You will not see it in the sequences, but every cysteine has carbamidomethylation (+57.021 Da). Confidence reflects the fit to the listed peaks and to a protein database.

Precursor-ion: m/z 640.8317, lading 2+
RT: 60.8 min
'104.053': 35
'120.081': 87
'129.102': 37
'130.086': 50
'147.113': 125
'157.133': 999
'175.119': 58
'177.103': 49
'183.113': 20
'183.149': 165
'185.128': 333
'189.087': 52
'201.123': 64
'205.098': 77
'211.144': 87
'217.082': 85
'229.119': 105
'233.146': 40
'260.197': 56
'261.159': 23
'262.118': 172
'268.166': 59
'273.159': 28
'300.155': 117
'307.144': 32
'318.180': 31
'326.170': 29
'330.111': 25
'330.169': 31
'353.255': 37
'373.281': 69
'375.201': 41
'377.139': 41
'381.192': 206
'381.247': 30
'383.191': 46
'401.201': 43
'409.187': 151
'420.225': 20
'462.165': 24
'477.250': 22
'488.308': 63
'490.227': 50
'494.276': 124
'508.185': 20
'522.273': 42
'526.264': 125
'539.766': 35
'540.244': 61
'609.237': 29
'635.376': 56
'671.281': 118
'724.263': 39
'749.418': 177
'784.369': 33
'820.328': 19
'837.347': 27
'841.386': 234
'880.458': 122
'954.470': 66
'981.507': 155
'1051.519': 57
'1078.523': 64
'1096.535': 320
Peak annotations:
mz,ion
147.113,y1
260.197,y2
373.281,y3
488.308,y4
635.376,y5
749.418,y6
880.458,y7
981.507,y8
1096.535,y9
185.128,b2
300.155,b3
401.201,b4
129.102,y1-H2O
130.086,y1-NH3
1078.523,y9-H2O
539.766,y9-H2O²⁺
383.191,b4-H2O
157.133,a2
189.087,int(DT-CO)
201.123,int(LD-CO)
217.082,int(DT)
229.119,int(LD)
262.118,int(NF)
462.165,int(DTMN)
490.227,int(NFDL)
508.185,int(MNFD)
104.053,Imm-M
120.081,Imm-F
Interpretation: ALDTMNFDLIK, 65%; else ALDTMNFDLLK, 35%
Neutral mass: 1279.649 Da

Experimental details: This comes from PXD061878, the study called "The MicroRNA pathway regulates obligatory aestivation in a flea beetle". Sampled organism(s): Psylliodes chrysocephalus. Protein digestion was performed with trypsin. How were the spectra acquired? On Q Exactive, using HCD.